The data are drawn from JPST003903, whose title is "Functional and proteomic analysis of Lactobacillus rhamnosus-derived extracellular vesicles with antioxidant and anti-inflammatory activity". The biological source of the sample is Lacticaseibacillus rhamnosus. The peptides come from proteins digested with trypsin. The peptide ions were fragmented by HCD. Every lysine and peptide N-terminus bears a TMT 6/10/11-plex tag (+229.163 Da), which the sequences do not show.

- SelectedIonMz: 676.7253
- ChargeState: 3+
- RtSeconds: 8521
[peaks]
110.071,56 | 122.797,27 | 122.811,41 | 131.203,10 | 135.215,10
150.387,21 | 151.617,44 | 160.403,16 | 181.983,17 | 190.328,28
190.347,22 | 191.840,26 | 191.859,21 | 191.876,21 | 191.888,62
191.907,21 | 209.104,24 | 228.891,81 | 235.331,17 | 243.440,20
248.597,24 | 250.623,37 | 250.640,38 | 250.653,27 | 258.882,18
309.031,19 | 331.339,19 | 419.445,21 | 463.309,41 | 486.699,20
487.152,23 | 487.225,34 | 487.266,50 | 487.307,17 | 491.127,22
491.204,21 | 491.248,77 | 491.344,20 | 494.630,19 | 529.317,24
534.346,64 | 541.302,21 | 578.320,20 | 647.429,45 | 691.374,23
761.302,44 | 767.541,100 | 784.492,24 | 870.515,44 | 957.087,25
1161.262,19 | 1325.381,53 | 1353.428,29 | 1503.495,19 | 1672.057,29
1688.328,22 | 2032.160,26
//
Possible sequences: {"AIDLIDMTAAHLASK": "90%"}
Modifications: only the fixed ones
Formula: C84[13C]8H156N20[15N]2O26S
Calculated mass: 2027.1491 Da
Explained intensity: 18%
Backbone bonds with an ion: 6 of 14
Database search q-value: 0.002
Fragment ions: 463.309 [y2]; 534.346 [y3]; 647.429 [y4]; 784.492 [y5]; 529.317 [b3]; 870.515 [b6]; 691.374 [b11^2]; 110.071 [Imm-H]